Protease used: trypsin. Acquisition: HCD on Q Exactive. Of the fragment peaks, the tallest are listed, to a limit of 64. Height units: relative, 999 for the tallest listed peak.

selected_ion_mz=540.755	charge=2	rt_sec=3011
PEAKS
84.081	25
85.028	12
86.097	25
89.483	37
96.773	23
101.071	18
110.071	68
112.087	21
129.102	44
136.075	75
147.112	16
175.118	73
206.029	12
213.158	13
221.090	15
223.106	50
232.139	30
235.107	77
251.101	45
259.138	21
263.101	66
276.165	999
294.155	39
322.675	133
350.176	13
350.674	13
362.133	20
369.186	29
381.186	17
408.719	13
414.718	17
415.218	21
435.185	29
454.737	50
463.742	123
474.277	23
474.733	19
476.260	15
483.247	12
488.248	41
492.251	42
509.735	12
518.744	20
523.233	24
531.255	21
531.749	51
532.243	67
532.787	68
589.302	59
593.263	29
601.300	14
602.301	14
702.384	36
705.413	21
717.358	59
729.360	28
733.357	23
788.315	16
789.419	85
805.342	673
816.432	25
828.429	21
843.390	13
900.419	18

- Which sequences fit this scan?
  - YGTDRPDTR (confidence 98%)

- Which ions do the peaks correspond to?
  imm R-NH3 at 112.087, imm Y at 136.075, y1 at 175.118, b2 at 221.090, y2-NH3 at 259.138, y2 at 276.165, y5(2+) at 322.675, int. DRP at 369.186, y4 at 488.248, parent-H2O(2+) at 531.749, parent-NH3(2+) at 532.243, b5 at 593.263, b7-NH3 at 788.315, b7 at 805.342, y7-NH3 at 843.390, y8-NH3 at 900.419

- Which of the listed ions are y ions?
  y1, y2, y4 and y5.

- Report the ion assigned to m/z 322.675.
  Peak m/z 322.675 -> y5(2+): the last 5 residues (RPDTR), charge 2+.

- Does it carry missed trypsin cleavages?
  Zero missed sites.